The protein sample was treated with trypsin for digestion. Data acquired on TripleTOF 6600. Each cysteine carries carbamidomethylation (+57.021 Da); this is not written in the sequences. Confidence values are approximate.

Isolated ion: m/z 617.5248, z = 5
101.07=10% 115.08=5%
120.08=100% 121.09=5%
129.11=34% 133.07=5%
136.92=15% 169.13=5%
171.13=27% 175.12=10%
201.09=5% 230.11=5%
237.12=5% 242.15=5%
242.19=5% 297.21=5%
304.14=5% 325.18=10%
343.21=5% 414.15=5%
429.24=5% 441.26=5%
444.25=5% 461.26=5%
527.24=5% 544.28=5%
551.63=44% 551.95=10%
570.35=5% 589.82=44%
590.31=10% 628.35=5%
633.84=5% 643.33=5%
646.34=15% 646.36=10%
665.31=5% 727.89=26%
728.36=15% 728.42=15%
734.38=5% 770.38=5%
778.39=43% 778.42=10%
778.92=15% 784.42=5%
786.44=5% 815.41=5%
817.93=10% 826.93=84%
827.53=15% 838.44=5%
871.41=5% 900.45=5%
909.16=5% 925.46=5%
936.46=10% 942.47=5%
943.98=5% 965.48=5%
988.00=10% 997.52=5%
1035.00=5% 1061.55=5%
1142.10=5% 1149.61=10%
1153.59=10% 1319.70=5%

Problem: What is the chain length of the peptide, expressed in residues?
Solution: A total of 27 residues.

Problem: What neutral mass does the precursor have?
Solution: (m/z − 1.00728) × 5 = 3082.588 Da.

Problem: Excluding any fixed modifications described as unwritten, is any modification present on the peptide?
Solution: The answer is no.

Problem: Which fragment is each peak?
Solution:
y1 +R: 175.12
y7: 965.48
y9++ +GR: 589.82
y10++ +L: 646.34
y11++ +Y: 727.89
y12++ +T: 778.39
y13++ +P: 826.93
y13+++: 551.63
y14++ +F: 900.45
y15++ +S: 943.98
y18+++ +VQS: 734.38
y19++ +P: 1149.61
b3 +IGA: 242.15
b4 +T: 343.21
b8: 786.44
b16++: 815.41
y5-NH3: 665.31
y13-H2O++: 817.93
b4-H2O: 325.18
b6-H2O: 527.24
b12-H2O++: 590.31
b13-H2O++: 633.84
GAT internal: 230.11
LK internal: 242.19
SDLK internal: 444.25
imm Q: 101.07
imm F: 120.08

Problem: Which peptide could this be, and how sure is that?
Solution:
* IGATSDLKPVQSSFPTYLGRPWKEYSR | 0.99

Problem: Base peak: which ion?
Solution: The ion imm F accounts for m/z 120.08: the immonium ion of phenylalanine.

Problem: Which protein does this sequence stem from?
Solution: Pectinesterase (VIT_11s0016g00290, F6HGZ1), residues 465 to 491; the same sequence is also encoded elsewhere (other genes: 2).

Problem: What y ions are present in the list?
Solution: y1, y7, y9, y10, y11, y12, y13, y14, y15, y18 and y19.